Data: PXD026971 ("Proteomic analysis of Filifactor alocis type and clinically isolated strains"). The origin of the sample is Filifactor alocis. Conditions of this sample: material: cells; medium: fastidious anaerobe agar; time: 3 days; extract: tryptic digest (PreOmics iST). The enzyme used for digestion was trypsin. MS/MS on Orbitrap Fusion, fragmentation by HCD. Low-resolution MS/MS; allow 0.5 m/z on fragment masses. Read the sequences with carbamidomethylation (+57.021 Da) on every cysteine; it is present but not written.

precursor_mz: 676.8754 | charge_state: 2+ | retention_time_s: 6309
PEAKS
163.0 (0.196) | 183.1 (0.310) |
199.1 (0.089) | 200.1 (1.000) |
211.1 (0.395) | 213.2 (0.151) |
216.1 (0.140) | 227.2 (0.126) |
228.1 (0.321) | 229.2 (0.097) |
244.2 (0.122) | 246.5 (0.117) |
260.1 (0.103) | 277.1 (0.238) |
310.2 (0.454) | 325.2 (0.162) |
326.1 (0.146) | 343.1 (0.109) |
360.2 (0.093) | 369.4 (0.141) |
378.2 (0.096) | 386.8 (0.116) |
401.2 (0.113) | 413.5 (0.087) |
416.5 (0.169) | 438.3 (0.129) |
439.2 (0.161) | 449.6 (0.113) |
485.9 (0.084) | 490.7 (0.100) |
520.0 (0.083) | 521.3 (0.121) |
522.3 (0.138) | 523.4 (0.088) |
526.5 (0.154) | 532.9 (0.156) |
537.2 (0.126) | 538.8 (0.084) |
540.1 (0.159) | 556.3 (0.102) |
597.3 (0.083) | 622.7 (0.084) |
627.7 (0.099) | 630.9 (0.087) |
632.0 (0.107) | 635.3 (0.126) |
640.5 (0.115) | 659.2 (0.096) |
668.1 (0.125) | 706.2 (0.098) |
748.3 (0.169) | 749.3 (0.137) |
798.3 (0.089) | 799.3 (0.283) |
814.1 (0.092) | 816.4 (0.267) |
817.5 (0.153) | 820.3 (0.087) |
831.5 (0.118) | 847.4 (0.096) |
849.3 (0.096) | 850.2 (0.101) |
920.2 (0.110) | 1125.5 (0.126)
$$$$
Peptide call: NIPLVPDILTNSG 99%
PTMs: none; Error: +1.1 ppm; Backbone bonds with an ion: 7 of 12; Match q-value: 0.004; Source protein: Glutamate dehydrogenase (gluD, D6GU59); Protein positions: 340-352; Organism: Filifactor alocis; Neutral mass: 1351.736 Da; Cleavage: one end was not made by the enzyme; Order not shown by the fragments: N1-I2, P6-L9, S12-G13
Annotated peaks:
y2 163.0
a2 200.1
b2-NH3 211.1
b2 228.1
y3-NH3 260.1
y3 277.1
b3 325.2
y4-H2O 360.2
y4 378.2
b4 438.3
precursor-H2O^2 668.1
y8 816.4
y8+i 817.5
y11 1125.5